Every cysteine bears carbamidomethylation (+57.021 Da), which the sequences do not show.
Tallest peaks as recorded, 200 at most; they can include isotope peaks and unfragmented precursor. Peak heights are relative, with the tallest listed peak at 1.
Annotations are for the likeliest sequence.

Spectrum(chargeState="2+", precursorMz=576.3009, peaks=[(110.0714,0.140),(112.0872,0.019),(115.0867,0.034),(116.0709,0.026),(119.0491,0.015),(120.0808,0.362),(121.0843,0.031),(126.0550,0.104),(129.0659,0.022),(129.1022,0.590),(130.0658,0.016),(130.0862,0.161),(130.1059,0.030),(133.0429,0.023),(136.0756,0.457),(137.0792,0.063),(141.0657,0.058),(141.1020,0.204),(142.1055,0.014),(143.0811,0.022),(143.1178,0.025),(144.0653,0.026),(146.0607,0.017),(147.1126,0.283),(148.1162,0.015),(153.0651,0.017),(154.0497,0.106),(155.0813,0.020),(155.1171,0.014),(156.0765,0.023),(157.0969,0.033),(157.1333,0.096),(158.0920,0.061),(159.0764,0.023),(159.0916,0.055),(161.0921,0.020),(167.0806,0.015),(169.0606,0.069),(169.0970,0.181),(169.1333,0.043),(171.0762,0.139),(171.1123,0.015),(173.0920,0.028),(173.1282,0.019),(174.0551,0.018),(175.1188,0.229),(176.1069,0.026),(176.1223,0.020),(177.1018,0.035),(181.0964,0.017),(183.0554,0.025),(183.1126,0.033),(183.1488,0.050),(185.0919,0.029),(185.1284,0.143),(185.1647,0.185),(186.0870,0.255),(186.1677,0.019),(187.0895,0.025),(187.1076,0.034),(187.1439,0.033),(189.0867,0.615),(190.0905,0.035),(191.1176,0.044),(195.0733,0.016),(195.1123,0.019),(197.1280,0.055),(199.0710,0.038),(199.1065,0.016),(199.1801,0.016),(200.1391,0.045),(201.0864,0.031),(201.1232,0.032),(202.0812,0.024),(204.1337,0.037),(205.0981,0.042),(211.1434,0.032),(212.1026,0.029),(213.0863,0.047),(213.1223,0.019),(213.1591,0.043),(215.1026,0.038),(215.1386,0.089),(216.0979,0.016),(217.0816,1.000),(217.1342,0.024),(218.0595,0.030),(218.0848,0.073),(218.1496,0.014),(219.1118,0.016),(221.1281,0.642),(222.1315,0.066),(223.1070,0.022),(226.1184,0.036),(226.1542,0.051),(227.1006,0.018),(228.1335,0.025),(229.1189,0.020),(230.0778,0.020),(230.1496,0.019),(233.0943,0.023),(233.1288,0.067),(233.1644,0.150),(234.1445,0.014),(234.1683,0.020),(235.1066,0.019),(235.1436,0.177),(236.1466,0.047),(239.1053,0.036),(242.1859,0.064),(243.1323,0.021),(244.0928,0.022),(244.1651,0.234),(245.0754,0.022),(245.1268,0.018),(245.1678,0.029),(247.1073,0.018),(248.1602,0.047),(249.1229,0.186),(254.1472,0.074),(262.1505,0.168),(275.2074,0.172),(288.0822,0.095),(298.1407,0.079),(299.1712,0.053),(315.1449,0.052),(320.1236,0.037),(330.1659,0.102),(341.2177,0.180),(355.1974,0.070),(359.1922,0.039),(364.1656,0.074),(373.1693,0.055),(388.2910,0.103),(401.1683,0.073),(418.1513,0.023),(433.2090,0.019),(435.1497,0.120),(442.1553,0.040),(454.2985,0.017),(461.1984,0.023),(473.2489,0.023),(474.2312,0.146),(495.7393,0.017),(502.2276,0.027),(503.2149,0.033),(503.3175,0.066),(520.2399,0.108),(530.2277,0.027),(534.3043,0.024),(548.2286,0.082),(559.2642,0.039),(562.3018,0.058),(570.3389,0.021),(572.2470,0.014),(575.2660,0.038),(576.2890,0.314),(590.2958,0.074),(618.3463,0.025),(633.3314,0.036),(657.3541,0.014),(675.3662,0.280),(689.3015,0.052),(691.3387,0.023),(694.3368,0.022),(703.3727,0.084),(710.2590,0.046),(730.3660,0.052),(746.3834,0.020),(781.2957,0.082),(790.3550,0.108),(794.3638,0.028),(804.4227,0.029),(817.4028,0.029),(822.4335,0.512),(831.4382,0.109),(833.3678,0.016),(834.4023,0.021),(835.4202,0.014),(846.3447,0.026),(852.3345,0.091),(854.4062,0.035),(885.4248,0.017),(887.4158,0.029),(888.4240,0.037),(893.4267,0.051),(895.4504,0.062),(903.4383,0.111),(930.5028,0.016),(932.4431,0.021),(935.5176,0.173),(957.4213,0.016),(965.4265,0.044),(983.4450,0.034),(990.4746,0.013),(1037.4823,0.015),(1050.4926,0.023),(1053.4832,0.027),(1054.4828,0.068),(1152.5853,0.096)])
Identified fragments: 120.08 [imm(F)]; 121.08 [imm(F) 13C]; 129.10 [y1-18]; 130.09 [y1-17]; 130.11 [y1-18 13C]; 147.11 [y1]; 148.12 [y1 13C]; 189.09 [a2]; 190.09 [a2 13C]; 199.07 [b2-18]; 217.08 [b2]; 218.08 [b2 13C]; 275.21 [y2]; 288.08 [internal GDD]; 320.12 [internal FGD]; 330.17 [b3]; 388.29 [y3]; 401.17 [internal GDDL]; 433.21 [internal IFGD]; 435.15 [internal FGDD]; 503.32 [y4]; 618.35 [y5]; 657.35 [y6-18]; 675.37 [y6]; 804.42 [y7-18]; 822.43 [y7]; 935.52 [y8]
Matches:
1) SEIFGDDLKK (confident, 99%)
Modifications: none; Mass error: +0.2 ppm; Matched intensity: 34%; Cleavages seen: 8 of 9; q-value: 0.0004; Neutral mass: 1150.587 Da; Order not fixed by the main ion series: S1-E2

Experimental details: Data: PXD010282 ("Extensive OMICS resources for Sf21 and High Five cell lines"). The study's record names Spodoptera frugiperda and Trichoplusia ni. Conditions of this sample: strain: Sf21; material: cells; extract: tryptic peptides, high pH reversed-phase prefractionated; method: MaxQuant Andromeda peak list, HCD FTMS. The protease here was trypsin. Fragment peaks have been charge-reduced to 1+ wherever their charge could be determined.